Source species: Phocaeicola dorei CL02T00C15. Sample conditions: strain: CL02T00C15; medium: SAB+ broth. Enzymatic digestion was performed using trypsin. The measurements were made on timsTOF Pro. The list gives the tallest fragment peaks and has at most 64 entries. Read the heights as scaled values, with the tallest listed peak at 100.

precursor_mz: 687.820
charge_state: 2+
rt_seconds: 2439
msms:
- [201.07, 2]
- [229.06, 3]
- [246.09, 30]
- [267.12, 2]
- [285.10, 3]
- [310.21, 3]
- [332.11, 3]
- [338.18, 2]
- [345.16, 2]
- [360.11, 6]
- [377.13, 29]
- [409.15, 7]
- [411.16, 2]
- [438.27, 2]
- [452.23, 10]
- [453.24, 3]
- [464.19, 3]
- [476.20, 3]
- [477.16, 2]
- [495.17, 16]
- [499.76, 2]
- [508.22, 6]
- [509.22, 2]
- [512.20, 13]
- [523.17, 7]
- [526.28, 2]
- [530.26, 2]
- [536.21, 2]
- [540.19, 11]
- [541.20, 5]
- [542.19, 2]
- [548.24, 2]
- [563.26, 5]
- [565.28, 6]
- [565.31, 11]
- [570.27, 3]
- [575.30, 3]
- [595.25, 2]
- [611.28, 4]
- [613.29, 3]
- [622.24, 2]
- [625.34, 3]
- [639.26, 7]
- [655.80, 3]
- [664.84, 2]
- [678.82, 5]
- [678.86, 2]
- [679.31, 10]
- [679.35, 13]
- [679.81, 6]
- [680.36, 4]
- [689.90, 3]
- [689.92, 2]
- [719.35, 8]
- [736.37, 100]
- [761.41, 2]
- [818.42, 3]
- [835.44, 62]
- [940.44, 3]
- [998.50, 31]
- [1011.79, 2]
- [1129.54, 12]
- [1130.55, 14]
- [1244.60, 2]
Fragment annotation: 338.18 -> y2 +YR | 452.23 -> y3 +N | 565.31 -> y4 +L | 679.35 -> y5 +N | 736.37 -> y6 +G | 835.44 -> y7 +V | 998.50 -> y8 +Y | 499.76 -> y8^2 | 1129.54 -> y9 +M | 565.28 -> y9^2 | 246.09 -> b2 +MN | 377.13 -> b3 +M | 540.19 -> b4 +Y | 639.26 -> b5 +V | 719.35 -> y6-NH3 | 818.42 -> y7-NH3 | 229.06 -> b2-NH3 | 360.11 -> b3-NH3 | 523.17 -> b4-NH3 | 622.24 -> b5-NH3 | 512.20 -> a4 | 678.82 -> precursor-H2O^2 | 679.31 -> precursor-NH3^2 | 409.15 -> internal-NMY | 508.22 -> internal-NMYV | 1130.55 -> y9+i
Assignment: MNMYVGNLNYR
Assignment confidence: near certain, 99%
Modifications: none
Formula: C59H91N17O17S2
Intensity explained: 78%
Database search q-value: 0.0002
Order not fixed by the main ion series: M1-N2, Y10-R11